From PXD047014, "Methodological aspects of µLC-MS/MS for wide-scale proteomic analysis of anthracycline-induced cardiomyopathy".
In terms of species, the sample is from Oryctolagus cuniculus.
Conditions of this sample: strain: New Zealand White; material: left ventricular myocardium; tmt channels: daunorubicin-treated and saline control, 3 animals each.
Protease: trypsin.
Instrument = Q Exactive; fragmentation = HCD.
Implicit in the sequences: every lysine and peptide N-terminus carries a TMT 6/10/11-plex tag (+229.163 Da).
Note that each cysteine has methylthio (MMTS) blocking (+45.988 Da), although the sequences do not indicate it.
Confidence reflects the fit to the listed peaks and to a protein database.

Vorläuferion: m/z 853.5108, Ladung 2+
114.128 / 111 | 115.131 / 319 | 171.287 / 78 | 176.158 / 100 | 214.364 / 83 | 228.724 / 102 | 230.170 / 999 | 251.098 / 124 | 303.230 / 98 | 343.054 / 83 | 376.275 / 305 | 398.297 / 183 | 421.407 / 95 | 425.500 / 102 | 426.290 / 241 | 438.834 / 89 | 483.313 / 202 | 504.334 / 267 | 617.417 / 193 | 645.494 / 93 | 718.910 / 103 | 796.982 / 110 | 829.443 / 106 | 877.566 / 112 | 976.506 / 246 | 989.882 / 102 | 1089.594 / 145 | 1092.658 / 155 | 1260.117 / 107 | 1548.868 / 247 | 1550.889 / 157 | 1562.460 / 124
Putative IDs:
1. PVGMGGTFIIQK - 99%
Elemental formula: C73[13C]8H134N16[15N]2O19S
Calculated monoisotopic mass: 1705.0002 Da
Precursor mass error: +4.0 ppm
Cleavages seen: 8 of 11
Source protein: Chromosome 11 open reading frame 54 (C11orf54, G1T443)
Position in protein: 200-211
Species: Oryctolagus cuniculus
Stretches of unproven order: P1-V2, G5-T7
Annotation:
- tag ion, 230.170
- y1, 376.275
- a2, 398.297
- b2, 426.290
- b3, 483.313
- y2, 504.334
- y3, 617.417
- b7, 829.443
- y5, 877.566
- b8, 976.506
- b9, 1089.594
- y8, 1092.658